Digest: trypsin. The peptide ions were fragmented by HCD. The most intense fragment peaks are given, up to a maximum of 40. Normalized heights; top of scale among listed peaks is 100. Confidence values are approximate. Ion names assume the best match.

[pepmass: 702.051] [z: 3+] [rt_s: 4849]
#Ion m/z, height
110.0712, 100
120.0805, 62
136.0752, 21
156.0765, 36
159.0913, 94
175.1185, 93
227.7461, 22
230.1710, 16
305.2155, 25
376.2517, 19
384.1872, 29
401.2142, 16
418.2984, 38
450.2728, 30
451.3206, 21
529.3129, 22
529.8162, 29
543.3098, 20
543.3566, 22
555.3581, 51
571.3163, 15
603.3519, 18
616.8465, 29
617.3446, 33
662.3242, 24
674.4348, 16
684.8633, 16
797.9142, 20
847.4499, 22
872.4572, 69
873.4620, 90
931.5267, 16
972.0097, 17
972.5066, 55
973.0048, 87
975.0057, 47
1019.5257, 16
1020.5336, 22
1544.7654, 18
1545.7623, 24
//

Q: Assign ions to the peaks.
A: 175.1185 y1, 401.2142 y3, 662.3242 y5, 872.4572 y7, 1019.5257 y8, 1544.7654 y12, 450.2728 b5++, 543.3098 b6++, 616.8465 b7++, 384.1872 y3-NH3, 543.3566 b2-NH3, 120.0805 imm(F), 159.0913 imm(W), 305.2155 cleaved tag, 617.3446 b7++ iso1, 1545.7623 y12 iso1

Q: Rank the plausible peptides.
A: (+304.21)-RVPQNWFPIFNPER
Confidence: confident